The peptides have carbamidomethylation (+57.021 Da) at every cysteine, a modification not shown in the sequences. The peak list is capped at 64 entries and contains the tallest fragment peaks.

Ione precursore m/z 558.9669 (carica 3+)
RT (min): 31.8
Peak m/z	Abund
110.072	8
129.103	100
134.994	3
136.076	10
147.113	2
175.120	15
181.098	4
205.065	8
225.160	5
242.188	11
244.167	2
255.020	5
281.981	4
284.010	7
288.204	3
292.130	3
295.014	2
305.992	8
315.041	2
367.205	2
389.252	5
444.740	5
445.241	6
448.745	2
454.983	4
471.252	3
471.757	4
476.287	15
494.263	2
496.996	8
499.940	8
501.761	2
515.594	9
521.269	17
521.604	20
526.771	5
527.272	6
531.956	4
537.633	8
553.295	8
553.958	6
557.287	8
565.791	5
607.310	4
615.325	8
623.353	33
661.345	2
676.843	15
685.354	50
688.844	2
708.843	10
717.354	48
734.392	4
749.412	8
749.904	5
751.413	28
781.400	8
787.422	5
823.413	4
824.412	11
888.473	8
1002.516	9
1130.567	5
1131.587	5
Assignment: LKGM(ox)VQNHQFSTLR
Confidence: 0.99
Modifications: oxidation on M4; Elemental formula: C72H119N23O21S; Calculated monoisotopic mass: 1673.8672 Da; Error: +7.0 ppm; Cleavages seen: 13 of 13; Protein's organism: Homo sapiens; Neutral mass: 1673.879 Da; Order taken from the database: none
Peak labels: {"y12-CH4SO++": 685.354, "y12++": 717.354, "y5": 623.353, "y6": 751.413, "y13+++ isotope": 521.604, "y13+++": 521.269, "y1": 175.120, "y4": 476.287, "b2": 242.188, "y12-NH3++": 708.843, "y8": 1002.516, "precursor-CH4SO+++": 537.633, "GM(ox) internal": 205.065, "y10++": 615.325, "precursor-NH3+++": 553.295, "y7": 888.473, "immonium H": 110.072, "y13++": 781.400, "b9++ isotope": 527.272, "y7++ isotope": 445.241, "b9++": 526.771, "y7++": 444.740, "b2-NH3": 225.160, "y3": 389.252, "y9": 1130.567, "b7": 787.422, "y9++": 565.791, "y6-NH3": 734.392, "y2": 288.204, "y11++": 688.844, "y6-H2O++": 367.205, "y8++": 501.761}

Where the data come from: Material from Homo sapiens was analysed. enzyme=trypsin. The technique used to fragment the peptides was HCD.